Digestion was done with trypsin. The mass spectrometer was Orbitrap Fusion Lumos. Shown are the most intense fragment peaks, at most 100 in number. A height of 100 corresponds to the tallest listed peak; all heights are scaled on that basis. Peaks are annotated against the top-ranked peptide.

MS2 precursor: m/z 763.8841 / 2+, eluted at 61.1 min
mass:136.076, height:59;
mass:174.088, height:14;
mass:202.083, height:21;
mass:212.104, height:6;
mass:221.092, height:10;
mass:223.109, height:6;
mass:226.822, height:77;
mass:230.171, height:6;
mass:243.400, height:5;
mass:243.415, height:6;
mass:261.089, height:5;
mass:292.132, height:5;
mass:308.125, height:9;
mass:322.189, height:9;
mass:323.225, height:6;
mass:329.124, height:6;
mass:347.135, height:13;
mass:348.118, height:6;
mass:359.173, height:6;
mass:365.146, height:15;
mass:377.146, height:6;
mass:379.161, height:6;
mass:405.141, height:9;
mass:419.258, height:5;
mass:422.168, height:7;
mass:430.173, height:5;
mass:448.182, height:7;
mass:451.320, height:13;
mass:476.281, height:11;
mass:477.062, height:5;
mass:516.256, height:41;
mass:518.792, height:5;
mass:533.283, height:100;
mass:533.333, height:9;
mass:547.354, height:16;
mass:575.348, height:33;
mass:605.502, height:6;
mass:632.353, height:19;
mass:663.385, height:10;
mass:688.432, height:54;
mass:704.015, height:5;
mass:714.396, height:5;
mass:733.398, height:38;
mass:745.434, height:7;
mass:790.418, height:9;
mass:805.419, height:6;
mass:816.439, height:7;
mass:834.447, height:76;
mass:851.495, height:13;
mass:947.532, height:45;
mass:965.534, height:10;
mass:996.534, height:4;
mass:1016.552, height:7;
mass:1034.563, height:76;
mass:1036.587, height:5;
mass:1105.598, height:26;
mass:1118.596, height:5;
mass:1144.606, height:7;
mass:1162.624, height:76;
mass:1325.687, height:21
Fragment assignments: 136.076 [imm Y], 174.088 [a2], 202.083 [b2], 212.104 [internal PN], 221.092 [internal YG], 292.132 [internal YGA], 308.125 [internal SYG], 322.189 [y2], 347.135 [b3-H2O], 348.118 [b3-NH3], 359.173 [internal PNF], 365.146 [b3], 379.161 [internal SYGA], 405.141 [b4-NH3], 422.168 [b4], 516.256 [y4-NH3], 533.283 [y4], 632.353 [y5], 733.398 [y6], 816.439 [y7-H2O], 834.447 [y7], 947.532 [y8], 1016.552 [y9-H2O], 1034.563 [y9], 1105.598 [y10], 1144.606 [y11-H2O], 1162.624 [y11], 1325.687 [y12]
Matches:
1. NSYGASLTTVPNFR	0.99
Precursor mass error: +0.7 ppm; Protein match: DUF3570 domain-containing protein (Bd0652, Q6MQ34); Organism: Bdellovibrio bacteriovorus